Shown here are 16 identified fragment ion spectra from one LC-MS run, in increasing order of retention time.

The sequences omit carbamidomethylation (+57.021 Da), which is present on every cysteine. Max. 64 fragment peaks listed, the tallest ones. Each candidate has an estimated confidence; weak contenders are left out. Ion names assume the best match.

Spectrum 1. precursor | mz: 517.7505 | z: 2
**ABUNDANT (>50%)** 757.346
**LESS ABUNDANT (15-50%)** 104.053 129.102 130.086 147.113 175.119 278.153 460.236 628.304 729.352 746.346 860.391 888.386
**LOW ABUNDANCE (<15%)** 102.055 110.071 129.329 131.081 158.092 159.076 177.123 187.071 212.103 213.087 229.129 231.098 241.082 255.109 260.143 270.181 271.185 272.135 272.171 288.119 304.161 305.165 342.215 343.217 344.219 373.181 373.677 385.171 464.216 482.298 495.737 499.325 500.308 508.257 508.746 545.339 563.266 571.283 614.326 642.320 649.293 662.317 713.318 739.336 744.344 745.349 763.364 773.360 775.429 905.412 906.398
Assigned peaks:
- y1, 147.113
- y2, 278.153
- y4, 464.216
- y6, 662.317
- y7, 763.364
- y8(2+), 460.236
- b2, 272.135
- b3, 373.181
- b5, 571.283
- b6, 628.304
- b7, 757.346
- b8, 888.386
- y1-H2O, 129.102
- y1-NH3, 130.086
- y2-H2O, 260.143
- y7-H2O, 745.349
- b2-NH3, 255.109
- b7-H2O, 739.336
- a7, 729.352
- a8, 860.391
- precursor-H2O(2+), 508.746
- internal TG-CO, 131.081
- internal TG, 159.076
- internal GE, 187.071
- internal TGE, 288.119
- internal PTGE, 385.171
- Imm-E, 102.055
- Imm-M, 104.053
Candidate peptides:
  DRTPTGEMK (confident)
Precursor error: +0.2 ppm; Cleavages seen: 7 of 8; From protein: Myosin light chain 4 (MYL4, P12829)

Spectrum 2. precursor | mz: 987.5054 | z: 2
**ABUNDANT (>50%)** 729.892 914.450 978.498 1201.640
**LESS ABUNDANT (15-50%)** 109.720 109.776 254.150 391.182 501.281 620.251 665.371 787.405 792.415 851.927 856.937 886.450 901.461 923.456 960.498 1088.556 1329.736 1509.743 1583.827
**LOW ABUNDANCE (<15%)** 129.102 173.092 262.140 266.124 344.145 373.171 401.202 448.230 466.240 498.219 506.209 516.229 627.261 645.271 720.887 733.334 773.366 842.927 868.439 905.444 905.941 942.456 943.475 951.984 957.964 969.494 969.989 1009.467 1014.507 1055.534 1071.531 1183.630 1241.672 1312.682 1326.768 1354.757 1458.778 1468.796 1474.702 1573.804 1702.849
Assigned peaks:
- y2, 262.140
- y3, 391.182
- y4, 506.209
- y5, 620.251
- y6, 733.334
- y8, 960.498
- y9, 1088.556
- y10, 1201.640
- y11, 1329.736
- y11(2+), 665.371
- y12, 1458.778
- y12(2+), 729.892
- y13, 1573.804
- y13(2+), 787.405
- y14, 1702.849
- y14(2+), 851.927
- y15(2+), 901.461
- y16(2+), 951.984
- b2, 173.092
- b4, 401.202
- b5, 516.229
- b6, 645.271
- b7, 773.366
- b8, 886.450
- b9, 1014.507
- b10, 1071.531
- b11, 1241.672
- b12, 1354.757
- b13, 1468.796
- b14, 1583.827
- b14(2+), 792.415
- b15(2+), 856.937
- b16(2+), 914.450
- y1-H2O, 129.102
- y3-H2O, 373.171
- y8-NH3, 943.475
- y10-H2O, 1183.630
- y12-H2O(2+), 720.887
- y14-H2O(2+), 842.927
- b3-H2O, 254.150
- b5-H2O, 498.219
- b6-H2O, 627.261
- b8-H2O, 868.439
- b16-H2O(2+), 905.444
- b16-NH3(2+), 905.941
- a12, 1326.768
- precursor-H2O(2+), 978.498
- internal VED, 344.145
Candidate peptides:
  ATVEDEKLQGK[Trimethyl]INDEDK (fairly confident)
Precursor error: +0.5 ppm; Cleavages seen: 16 of 16; From protein: Heat shock cognate 71 kDa protein (HSPA8, P11142)

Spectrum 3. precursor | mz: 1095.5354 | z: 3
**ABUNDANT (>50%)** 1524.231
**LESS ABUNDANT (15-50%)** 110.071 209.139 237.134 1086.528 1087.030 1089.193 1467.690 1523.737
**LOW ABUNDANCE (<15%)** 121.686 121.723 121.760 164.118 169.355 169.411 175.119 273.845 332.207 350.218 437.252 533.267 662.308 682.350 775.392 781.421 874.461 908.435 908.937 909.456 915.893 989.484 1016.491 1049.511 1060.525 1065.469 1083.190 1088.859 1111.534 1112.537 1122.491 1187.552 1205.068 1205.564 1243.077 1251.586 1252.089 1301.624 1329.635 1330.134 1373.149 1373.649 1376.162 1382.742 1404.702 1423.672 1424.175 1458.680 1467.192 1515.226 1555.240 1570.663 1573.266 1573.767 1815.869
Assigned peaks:
- y1, 175.119
- y5, 533.267
- y6, 662.308
- y7, 775.392
- y8, 874.461
- y9, 989.484
- y10, 1060.525
- y17, 1815.869
- y17(2+), 908.435
- y20(2+), 1086.528
- y22(2+), 1187.552
- y23(2+), 1251.586
- y25(2+), 1329.635
- y26(2+), 1373.149
- y27(2+), 1423.672
- y28(2+), 1467.192
- y29(2+), 1523.737
- y30(2+), 1573.266
- b2, 237.134
- b3, 350.218
- b4, 437.252
- b7, 682.350
- b8, 781.421
- b11, 1111.534
- b23(2+), 1205.068
- y23-NH3(2+), 1243.077
- y28-NH3(2+), 1458.680
- y29-NH3(2+), 1515.226
- b3-H2O, 332.207
- a2, 209.139
- precursor-H2O(3+), 1088.859
- precursor-NH3(3+), 1089.193
- Imm-H, 110.071
- y17(2+) M+1, 908.937
- y20(2+) M+1, 1087.030
- b11 M+1, 1112.537
- b23(2+) M+1, 1205.564
- y23(2+) M+1, 1252.089
- y25(2+) M+1, 1330.134
- y26(2+) M+1, 1373.649
- y27(2+) M+1, 1424.175
- y28(2+) M+1, 1467.690
- y29(2+) M+1, 1524.231
- y30(2+) M+1, 1573.767
Candidate peptides:
  HVLSTSGVQSDAREPGEESQKADVLEGTAER selected as M+2 (confident)
Cleavages seen: 18 of 30; From protein: Myosin light chain kinase 3 (MYLK3, Q32MK0)

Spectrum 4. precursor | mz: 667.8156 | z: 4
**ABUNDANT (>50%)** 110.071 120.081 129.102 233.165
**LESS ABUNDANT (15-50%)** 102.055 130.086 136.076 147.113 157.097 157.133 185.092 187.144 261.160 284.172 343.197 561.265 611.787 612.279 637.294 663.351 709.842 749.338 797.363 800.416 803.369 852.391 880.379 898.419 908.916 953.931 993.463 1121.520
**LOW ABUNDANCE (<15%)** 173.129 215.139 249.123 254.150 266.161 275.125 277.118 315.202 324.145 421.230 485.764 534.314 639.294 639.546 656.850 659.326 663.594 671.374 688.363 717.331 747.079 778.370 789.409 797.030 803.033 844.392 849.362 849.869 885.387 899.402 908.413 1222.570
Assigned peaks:
- y1, 147.113
- y2, 284.172
- y3, 421.230
- y4, 534.314
- y5, 671.374
- y6, 800.416
- y8(2+), 485.764
- y12(2+), 709.842
- y13(2+), 778.370
- y16(2+), 953.931
- y20(3+), 803.033
- y21(4+), 639.294
- b2, 261.160
- b14(2+), 849.362
- y1-H2O, 129.102
- y1-NH3, 130.086
- y2-H2O, 266.161
- a2, 233.165
- Imm-E, 102.055
- Imm-H, 110.071
- Imm-F, 120.081
- Imm-Y, 136.076
- y21(4+) M+1, 639.546
- y20(3+) M+1, 803.369
- b14(2+) M+1, 849.869
Candidate peptides:
  LFEENKGMYHFDADAVEHLHHK selected as M+1 (confident)
Cleavages seen: 12 of 21; From protein: Nebulette (NEBL, O76041)

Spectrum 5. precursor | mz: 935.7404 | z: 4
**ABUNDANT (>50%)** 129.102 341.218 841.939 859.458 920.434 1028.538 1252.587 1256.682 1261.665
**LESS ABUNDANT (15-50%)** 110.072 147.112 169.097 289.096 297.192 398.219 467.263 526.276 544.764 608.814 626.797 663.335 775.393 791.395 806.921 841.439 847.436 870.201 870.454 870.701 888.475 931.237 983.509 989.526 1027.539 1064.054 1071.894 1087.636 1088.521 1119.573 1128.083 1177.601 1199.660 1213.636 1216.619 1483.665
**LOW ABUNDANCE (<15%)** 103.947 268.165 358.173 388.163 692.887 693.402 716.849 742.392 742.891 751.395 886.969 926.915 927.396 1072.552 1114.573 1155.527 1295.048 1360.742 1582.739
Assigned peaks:
- y1, 147.112
- y7, 775.393
- y8, 888.475
- y9, 989.526
- y11, 1199.660
- y12, 1256.682
- y13(2+), 692.887
- y17(2+), 886.969
- y19(2+), 1028.538
- y20(2+), 1064.054
- y21(2+), 1128.083
- y24(2+), 1261.665
- y24(3+), 841.439
- y32(4+), 870.201
- b3, 398.219
- b4, 526.276
- b5, 663.335
- b6, 791.395
- b7, 920.434
- b9, 1088.521
- b9(2+), 544.764
- b10, 1216.619
- b10(2+), 608.814
- b13(2+), 742.392
- b15(2+), 841.939
- b17(2+), 983.509
- y1-H2O, 129.102
- y21-NH3(2+), 1119.573
- internal PA, 169.097
- internal PAV, 268.165
- internal PAK, 297.192
- internal PAVQA, 467.263
- Imm-H, 110.072
- b13(2+) M+1, 742.891
- y32(4+) M+1, 870.454
- y32(4+) M+2, 870.701
Candidate peptides:
  LFHQHQEPAKPAVQAPWSTAEKGPLTISAQENVK selected as M+2 (confident)
Cleavages seen: 19 of 33; From protein: Intersectin-1 (ITSN1, Q15811)

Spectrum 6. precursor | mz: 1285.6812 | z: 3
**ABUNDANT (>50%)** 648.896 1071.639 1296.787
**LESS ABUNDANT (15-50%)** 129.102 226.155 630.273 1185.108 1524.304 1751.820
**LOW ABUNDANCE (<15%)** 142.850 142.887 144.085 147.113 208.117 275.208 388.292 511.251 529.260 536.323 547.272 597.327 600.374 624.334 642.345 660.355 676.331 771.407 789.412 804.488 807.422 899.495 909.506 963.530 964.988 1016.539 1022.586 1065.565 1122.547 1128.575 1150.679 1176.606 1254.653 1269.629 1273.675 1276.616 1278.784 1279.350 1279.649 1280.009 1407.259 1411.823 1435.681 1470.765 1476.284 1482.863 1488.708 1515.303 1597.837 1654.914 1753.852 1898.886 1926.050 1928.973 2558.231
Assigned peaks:
- y1, 147.113
- y2, 275.208
- y3, 388.292
- y7, 804.488
- y10, 1071.639
- y10(2+), 536.323
- y11(2+), 600.374
- y12, 1296.787
- y12(2+), 648.896
- y13, 1411.823
- y14, 1482.863
- y19, 1926.050
- y19(2+), 963.530
- y28(2+), 1407.259
- y30(2+), 1524.304
- y31(2+), 1597.837
- b6, 547.272
- b7, 660.355
- b8, 807.422
- b11, 1128.575
- b14, 1470.765
- b19, 1928.973
- b19(2+), 964.988
- b26, 2558.231
- y1-H2O, 129.102
- y12-H2O, 1278.784
- y30-H2O(2+), 1515.303
- b6-H2O, 529.260
- b7-H2O, 642.345
- b8-H2O, 789.412
- precursor-H2O(3+), 1279.350
- internal PK, 226.155
Candidate peptides:
  GTSSTLLFPHSTQLSGSNLPSSTAADPKPGLTSEVLKK selected as M+1 (fairly confident)
Cleavages seen: 16 of 37; From protein: Muscular LMNA-interacting protein (MLIP, Q5VWP3)

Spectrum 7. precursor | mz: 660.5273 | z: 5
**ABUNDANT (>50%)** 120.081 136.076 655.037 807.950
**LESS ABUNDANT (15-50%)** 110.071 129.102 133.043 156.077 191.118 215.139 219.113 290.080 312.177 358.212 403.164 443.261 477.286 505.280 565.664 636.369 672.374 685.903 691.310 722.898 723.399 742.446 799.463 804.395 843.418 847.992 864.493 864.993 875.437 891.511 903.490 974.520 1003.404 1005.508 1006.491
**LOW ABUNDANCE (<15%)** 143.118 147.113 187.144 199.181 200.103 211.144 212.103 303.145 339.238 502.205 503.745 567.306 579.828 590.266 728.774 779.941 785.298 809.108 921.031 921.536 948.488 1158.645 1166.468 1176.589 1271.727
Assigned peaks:
- y1, 147.113
- y4, 443.261
- y9, 948.488
- y10, 1005.508
- y11(2+), 567.306
- y13(2+), 672.374
- y14(2+), 722.898
- y16(2+), 807.950
- y17(2+), 864.493
- y18(2+), 921.031
- b2, 219.113
- b9, 1003.404
- b9(2+), 502.205
- b10, 1166.468
- y1-H2O, 129.102
- a2, 191.118
- internal PLK, 339.238
- internal CEL, 403.164
- Imm-H, 110.071
- Imm-F, 120.081
- Imm-C(cam), 133.043
- Imm-Y, 136.076
- y14(2+) M+1, 723.399
- y17(2+) M+1, 864.993
- y18(2+) M+1, 921.536
Candidate peptides:
  FASSHQCNAYCELLGLTPLKGPEAAHPQAK selected as M+3 (fairly confident)
Cleavages seen: 13 of 29; From protein: Alpha-protein kinase 3 (ALPK3, Q96L96)

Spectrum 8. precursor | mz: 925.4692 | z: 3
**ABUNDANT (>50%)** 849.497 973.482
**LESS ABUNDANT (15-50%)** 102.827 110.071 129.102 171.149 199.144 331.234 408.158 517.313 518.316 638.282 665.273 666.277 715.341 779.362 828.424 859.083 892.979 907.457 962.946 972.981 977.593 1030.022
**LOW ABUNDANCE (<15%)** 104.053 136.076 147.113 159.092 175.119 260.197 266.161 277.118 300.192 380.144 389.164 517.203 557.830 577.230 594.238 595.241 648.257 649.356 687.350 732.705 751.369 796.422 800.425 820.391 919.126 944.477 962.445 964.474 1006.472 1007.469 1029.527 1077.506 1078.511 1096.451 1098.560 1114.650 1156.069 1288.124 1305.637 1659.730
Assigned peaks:
- y1, 175.119
- y7, 849.497
- y8, 977.593
- y9, 1114.650
- y9(2+), 557.830
- y16(2+), 944.477
- y17(2+), 972.981
- y18(2+), 1029.527
- b2, 199.144
- b3, 300.192
- b6, 715.341
- b7, 828.424
- b17(2+), 962.445
- a2, 171.149
- a6, 687.350
- a7, 800.425
- precursor-NH3(3+), 919.126
- internal TYD, 380.144
- internal TYDH, 517.203
- Imm-M, 104.053
- Imm-H, 110.071
- Imm-Y, 136.076
- b17(2+) M+1, 962.946
- y17(2+) M+1, 973.482
- y18(2+) M+1, 1030.022
Candidate peptides:
  VVTYDHIGPNVCMGDHKPVFLAFR selected as M+2 (fairly confident)
Cleavages seen: 9 of 23; From protein: Inositol polyphosphate-5-phosphatase A (INPP5A, Q14642)

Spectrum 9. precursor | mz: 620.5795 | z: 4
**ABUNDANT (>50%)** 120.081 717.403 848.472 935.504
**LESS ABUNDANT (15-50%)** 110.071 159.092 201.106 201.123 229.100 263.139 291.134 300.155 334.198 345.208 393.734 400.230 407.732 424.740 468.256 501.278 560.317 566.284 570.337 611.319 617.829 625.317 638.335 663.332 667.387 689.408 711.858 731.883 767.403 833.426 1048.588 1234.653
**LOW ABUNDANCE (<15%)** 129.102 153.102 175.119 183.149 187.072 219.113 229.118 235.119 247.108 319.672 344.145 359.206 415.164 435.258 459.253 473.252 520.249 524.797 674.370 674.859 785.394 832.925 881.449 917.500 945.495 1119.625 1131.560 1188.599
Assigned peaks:
- y1, 175.119
- y3, 400.230
- y4, 501.278
- y5, 638.335
- y5(2+), 319.672
- y7, 848.472
- y7(2+), 424.740
- y8, 935.504
- y8(2+), 468.256
- y9, 1048.588
- y9(2+), 524.797
- y10, 1119.625
- y10(2+), 560.317
- y11, 1234.653
- y11(2+), 617.829
- y12(2+), 674.370
- y13(2+), 731.883
- y14(2+), 767.403
- y15(2+), 832.925
- y16(2+), 881.449
- b5, 570.337
- b6, 717.403
- b6(2+), 359.206
- b7(2+), 407.732
- b8, 945.495
- b8(2+), 473.252
- b10, 1131.560
- b10(2+), 566.284
- y8-H2O, 917.500
- y8-H2O(2+), 459.253
- a6, 689.408
- internal AD, 187.072
- internal PM-CO, 201.106
- internal LS, 201.123
- internal PM, 229.100
- internal VE, 229.118
- internal ADL, 300.155
- internal DLD, 344.145
- internal PMAD, 415.164
- Imm-H, 110.071
- Imm-F, 120.081
- y15(2+) M+1, 833.426
Candidate peptides:
  RKGVEFPMADLDALSPIHTPQR selected as M+1 (confident)
Cleavages seen: 15 of 21; From protein: TOM1-like protein 2 (TOM1L2, Q6ZVM7)

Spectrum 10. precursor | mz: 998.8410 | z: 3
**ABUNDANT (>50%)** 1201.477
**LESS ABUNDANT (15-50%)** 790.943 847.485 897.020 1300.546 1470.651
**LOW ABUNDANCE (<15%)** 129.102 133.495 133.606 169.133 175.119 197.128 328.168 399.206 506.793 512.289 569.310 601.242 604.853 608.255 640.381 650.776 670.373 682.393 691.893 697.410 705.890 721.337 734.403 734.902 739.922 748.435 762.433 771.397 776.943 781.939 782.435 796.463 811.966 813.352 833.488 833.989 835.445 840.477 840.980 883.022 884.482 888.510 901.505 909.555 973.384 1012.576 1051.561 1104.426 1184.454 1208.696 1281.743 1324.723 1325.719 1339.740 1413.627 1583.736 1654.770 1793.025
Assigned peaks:
- y1, 175.119
- y6, 813.352
- y7, 973.384
- y8, 1104.426
- y9, 1201.477
- y9(2+), 601.242
- y10, 1300.546
- y10(2+), 650.776
- y11, 1413.627
- y12, 1470.651
- y13, 1583.736
- y14, 1654.770
- b6, 771.397
- b7, 884.482
- b8, 1012.576
- b8(2+), 506.793
- b10, 1208.696
- b10(2+), 604.853
- b11, 1339.740
- b11(2+), 670.373
- b12(2+), 705.890
- b13(2+), 762.433
- b14(2+), 790.943
- b15(2+), 847.485
- b16, 1793.025
- b16(2+), 897.020
- y9-NH3, 1184.454
- b14-H2O(2+), 781.939
- b14-NH3(2+), 782.435
- b16-NH3(2+), 888.510
- internal PV-CO, 169.133
- internal PV, 197.128
- internal PVM, 328.168
- internal PVMA, 399.206
- internal PVMAL, 512.289
- internal PVMALG, 569.310
Candidate peptides:
  KLDREEIKPVMALGIVPMCSYQMER selected as M+1 (confident)
Cleavages seen: 14 of 24; From protein: Carnitine O-palmitoyltransferase 1, muscle isoform (CPT1B, Q92523)

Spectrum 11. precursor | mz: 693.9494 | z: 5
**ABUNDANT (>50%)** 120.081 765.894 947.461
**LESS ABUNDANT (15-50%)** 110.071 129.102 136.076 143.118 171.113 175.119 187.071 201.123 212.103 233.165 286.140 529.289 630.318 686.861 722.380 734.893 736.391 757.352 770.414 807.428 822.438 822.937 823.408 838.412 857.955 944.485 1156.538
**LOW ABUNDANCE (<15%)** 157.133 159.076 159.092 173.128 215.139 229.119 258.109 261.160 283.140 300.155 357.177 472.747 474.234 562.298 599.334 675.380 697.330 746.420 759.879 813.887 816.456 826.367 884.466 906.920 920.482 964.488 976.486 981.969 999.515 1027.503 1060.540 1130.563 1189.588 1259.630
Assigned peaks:
- y9, 816.456
- y10, 976.486
- y15(2+), 757.352
- y16(2+), 813.887
- y18(2+), 906.920
- b4, 562.298
- b5, 675.380
- b6, 746.420
- b13(2+), 734.893
- b14(2+), 770.414
- b16(2+), 884.466
- y1-H2O, 129.102
- internal SPT, 286.140
- internal DAI, 300.155
- internal SPTA, 357.177
- Imm-F, 120.081
- Imm-Y, 136.076
Candidate peptides:
  YRELLAKPIGPDDAIDALSSDFTCGSPTAAGKK selected as M+1 (fairly confident)
Cleavages seen: 11 of 32

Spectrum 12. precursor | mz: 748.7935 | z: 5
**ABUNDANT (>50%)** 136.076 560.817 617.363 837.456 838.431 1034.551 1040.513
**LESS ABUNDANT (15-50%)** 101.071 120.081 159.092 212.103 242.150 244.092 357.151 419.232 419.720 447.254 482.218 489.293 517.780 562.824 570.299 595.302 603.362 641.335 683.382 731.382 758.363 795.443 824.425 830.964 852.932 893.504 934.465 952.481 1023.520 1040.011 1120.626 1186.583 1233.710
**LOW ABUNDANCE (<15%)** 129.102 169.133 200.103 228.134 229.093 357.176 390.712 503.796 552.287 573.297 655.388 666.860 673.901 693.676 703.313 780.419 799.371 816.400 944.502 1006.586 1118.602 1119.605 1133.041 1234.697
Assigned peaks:
- y3, 489.293
- y6, 838.431
- y6(2+), 419.720
- y8, 1034.551
- y8(2+), 517.780
- y11(2+), 666.860
- y12(2+), 731.382
- y13(2+), 824.425
- y14(2+), 852.932
- y15(2+), 934.465
- y17(2+), 1040.011
- y17(3+), 693.676
- y19(2+), 1133.041
- b7, 780.419
- b7(2+), 390.712
- b8, 893.504
- b8(2+), 447.254
- b9, 1006.586
- b9(2+), 503.796
- b11, 1120.626
- b11(2+), 560.817
- b12, 1233.710
- b12(2+), 617.363
- b13(2+), 673.901
- b15(2+), 795.443
- b16(2+), 830.964
- y1-H2O, 129.102
- y9-NH3(2+), 573.297
- internal QA, 200.103
- internal PN, 212.103
- internal LGG, 228.134
- internal IQ, 242.150
- internal QD, 244.092
- internal IQD, 357.176
- Imm-Q, 101.071
- Imm-Y, 136.076
- Imm-W, 159.092
- y17(2+) M+1, 1040.513
Candidate peptides:
  KLMHQAALLGGLIQDAPNYGWEVAQPVPHDWRK selected as M+1 (confident)
Cleavages seen: 17 of 32; From protein: Thioredoxin reductase 2, mitochondrial (TXNRD2, Q9NNW7)

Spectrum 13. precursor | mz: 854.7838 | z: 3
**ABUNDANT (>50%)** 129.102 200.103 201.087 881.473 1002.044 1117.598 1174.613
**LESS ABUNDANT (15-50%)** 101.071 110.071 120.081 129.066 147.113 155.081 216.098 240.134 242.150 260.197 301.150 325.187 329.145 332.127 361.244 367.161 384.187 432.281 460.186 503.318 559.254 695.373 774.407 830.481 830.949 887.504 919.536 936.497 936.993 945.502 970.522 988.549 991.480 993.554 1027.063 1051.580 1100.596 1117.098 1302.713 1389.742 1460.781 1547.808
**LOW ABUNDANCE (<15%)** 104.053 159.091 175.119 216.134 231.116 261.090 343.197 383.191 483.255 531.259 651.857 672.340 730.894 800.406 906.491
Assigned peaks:
- y1, 147.113
- y2, 260.197
- y3, 361.244
- y4, 432.281
- y5, 503.318
- y8, 830.481
- y9, 887.504
- y10, 988.549
- y11, 1117.598
- y12, 1174.613
- y13, 1302.713
- y13(2+), 651.857
- y14, 1389.742
- y14(2+), 695.373
- y15, 1460.781
- y15(2+), 730.894
- y16, 1547.808
- y16(2+), 774.407
- y17(2+), 830.949
- y18(2+), 881.473
- y19(2+), 945.502
- y20(2+), 1002.044
- y21(2+), 1051.580
- y22(2+), 1117.098
- b2, 129.066
- b3, 200.103
- b4, 329.145
- b5, 460.186
- b6, 559.254
- b7, 672.340
- y1-H2O, 129.102
- y19-H2O(2+), 936.497
- y19-NH3(2+), 936.993
- a2, 101.071
- a4, 301.150
- a6, 531.259
- internal GP, 155.081
- internal AE, 201.087
- internal SK, 216.134
- internal MV, 231.116
- internal LQ, 242.150
- internal EM, 261.090
- internal LQT-H2O, 325.187
- internal AEM, 332.127
- internal LQT, 343.197
- Imm-M, 104.053
Candidate peptides:
  GAAEMVLQTISASKGETGPMVAATLK selected as M+1 (confident)
Cleavages seen: 22 of 25; From protein: Ryanodine receptor 2 (RYR2, Q92736)

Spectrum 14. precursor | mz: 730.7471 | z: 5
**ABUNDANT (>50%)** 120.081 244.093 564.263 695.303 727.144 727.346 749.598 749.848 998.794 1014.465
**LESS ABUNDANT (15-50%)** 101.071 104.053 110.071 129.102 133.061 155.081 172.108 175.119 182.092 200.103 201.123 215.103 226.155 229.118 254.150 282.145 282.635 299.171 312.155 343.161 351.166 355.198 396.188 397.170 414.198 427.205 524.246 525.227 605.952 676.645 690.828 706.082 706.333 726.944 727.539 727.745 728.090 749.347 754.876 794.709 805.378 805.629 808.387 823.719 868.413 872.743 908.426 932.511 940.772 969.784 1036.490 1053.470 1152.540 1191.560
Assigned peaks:
- y1, 175.119
- y3, 427.205
- y4, 564.263
- y4(2+), 282.635
- y5, 695.303
- y6, 808.387
- y8, 1053.470
- y9, 1152.540
- y11(2+), 690.828
- y12(2+), 754.876
- y14(2+), 908.426
- y14(3+), 605.952
- y16(2+), 1014.465
- y16(3+), 676.645
- y19(2+), 1191.560
- y19(3+), 794.709
- y20(3+), 823.719
- y21(3+), 872.743
- y23(3+), 940.772
- y24(3+), 969.784
- y25(3+), 998.794
- y26(3+), 1036.490
- b2, 200.103
- b3, 299.171
- b4, 414.198
- b2-H2O, 182.092
- b3-NH3, 282.145
- b4-H2O, 396.188
- b4-NH3, 397.170
- b5-H2O, 524.246
- b5-NH3, 525.227
- b9-H2O, 868.413
- a1, 101.071
- a2, 172.108
- precursor-H2O(5+), 726.944
- precursor-NH3(5+), 727.144
- internal IS, 201.123
- internal VD, 215.103
- internal PK, 226.155
- internal DI, 229.118
- internal DQ, 244.093
- internal VDQ, 343.161
- internal PKE, 355.198
- Imm-M, 104.053
- Imm-H, 110.071
- Imm-F, 120.081
- precursor-NH3(5+) M+1, 727.346
Candidate peptides:
  QAVDQISSGFFSPKEPDCFKDIVNMLMHHDR selected as M+1 (confident)
Cleavages seen: 21 of 30; From protein: Glycogen phosphorylase, brain form (PYGB, P11216)

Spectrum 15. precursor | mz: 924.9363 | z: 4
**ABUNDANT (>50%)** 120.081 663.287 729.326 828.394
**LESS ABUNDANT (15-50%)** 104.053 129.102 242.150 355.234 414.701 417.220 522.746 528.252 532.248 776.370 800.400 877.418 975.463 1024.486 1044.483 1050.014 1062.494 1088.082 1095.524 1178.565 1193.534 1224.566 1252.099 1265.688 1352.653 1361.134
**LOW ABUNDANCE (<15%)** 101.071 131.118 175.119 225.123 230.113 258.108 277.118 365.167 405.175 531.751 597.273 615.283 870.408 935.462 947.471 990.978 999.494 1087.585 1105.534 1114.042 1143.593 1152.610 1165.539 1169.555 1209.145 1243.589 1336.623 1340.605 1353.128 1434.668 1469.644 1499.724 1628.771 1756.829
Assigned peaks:
- y1, 175.119
- y3, 417.220
- y4, 532.248
- y5, 663.287
- y6, 776.370
- y7, 877.418
- y8, 1024.486
- y9, 1095.524
- y10, 1224.566
- y11, 1352.653
- y12, 1499.724
- y13, 1628.771
- y14, 1756.829
- y15(2+), 935.462
- y16(2+), 999.494
- y17(2+), 1050.014
- y18(2+), 1114.042
- y19(2+), 1178.565
- y20(2+), 1252.099
- y22(2+), 1361.134
- y23(2+), 1434.668
- b6, 528.252
- b7, 615.283
- b8, 729.326
- b8(2+), 365.167
- b9, 828.394
- b9(2+), 414.701
- b10, 975.463
- b11, 1062.494
- b11(2+), 531.751
- b12, 1193.534
- b12(2+), 597.273
- b13, 1340.605
- b14, 1469.644
- b24(2+), 1336.623
- y14-NH3(2+), 870.408
- y16-NH3(2+), 990.978
- y18-NH3(2+), 1105.534
- y19-H2O(2+), 1169.555
- y20-NH3(2+), 1243.589
- b11-H2O, 1044.483
- b11-H2O(2+), 522.746
- a9, 800.400
- a10, 947.471
- a12, 1165.539
- internal QT, 230.113
- internal QI, 242.150
- internal EQ, 258.108
- internal FE, 277.118
- internal FEQ, 405.175
- Imm-Q, 101.071
- Imm-M, 104.053
- Imm-F, 120.081
Candidate peptides:
  RAGGAN[Deamidated]SNVFSMFEQTQIQEFKEAFTIMDQNR selected as M+1 (fairly confident)
Cleavages seen: 25 of 31; From protein: Myosin regulatory light chain 2, ventricular/cardiac muscle isoform (MYL2, P10916)

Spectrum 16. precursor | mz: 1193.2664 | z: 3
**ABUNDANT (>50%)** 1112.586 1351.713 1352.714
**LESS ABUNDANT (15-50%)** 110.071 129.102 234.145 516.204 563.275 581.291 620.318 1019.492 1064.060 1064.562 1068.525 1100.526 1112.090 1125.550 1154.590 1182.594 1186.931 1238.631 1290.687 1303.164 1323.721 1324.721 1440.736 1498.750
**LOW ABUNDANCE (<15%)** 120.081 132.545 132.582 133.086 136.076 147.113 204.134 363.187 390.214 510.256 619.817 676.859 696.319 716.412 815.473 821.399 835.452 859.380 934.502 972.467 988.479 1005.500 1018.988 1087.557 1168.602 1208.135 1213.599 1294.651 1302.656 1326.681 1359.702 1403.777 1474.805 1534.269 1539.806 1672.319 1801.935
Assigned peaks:
- y1, 147.113
- y2, 234.145
- y3, 363.187
- y4, 510.256
- y5, 581.291
- y6, 696.319
- y7, 859.380
- y8, 972.467
- y9, 1100.526
- y12, 1440.736
- y13, 1539.806
- b4, 516.204
- b17(2+), 1018.988
- b18(2+), 1068.525
- b19(2+), 1125.550
- b21(2+), 1238.631
- b22(2+), 1302.656
- y1-H2O, 129.102
- precursor-NH3(3+), 1186.931
- Imm-H, 110.071
- Imm-F, 120.081
- Imm-Y, 136.076
- b17(2+) M+1, 1019.492
- b22(2+) M+1, 1303.164
Candidate peptides:
  DREDVKNEINIMNQLSHVNLIQLYDAFESK selected as M+2 (fairly confident)
Cleavages seen: 13 of 29; From protein: Myosin light chain kinase 3 (MYLK3, Q32MK0)

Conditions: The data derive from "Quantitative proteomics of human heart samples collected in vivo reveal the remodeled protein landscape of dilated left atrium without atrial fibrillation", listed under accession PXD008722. The sample was taken from Homo sapiens. Recorded for this sample: material: right atrium biopsy; clinical group: mitral valve regurgitation; fraction: 5. The digest was prepared with trypsin. For these measurements the instrument was Q Exactive and fragmentation was done by HCD.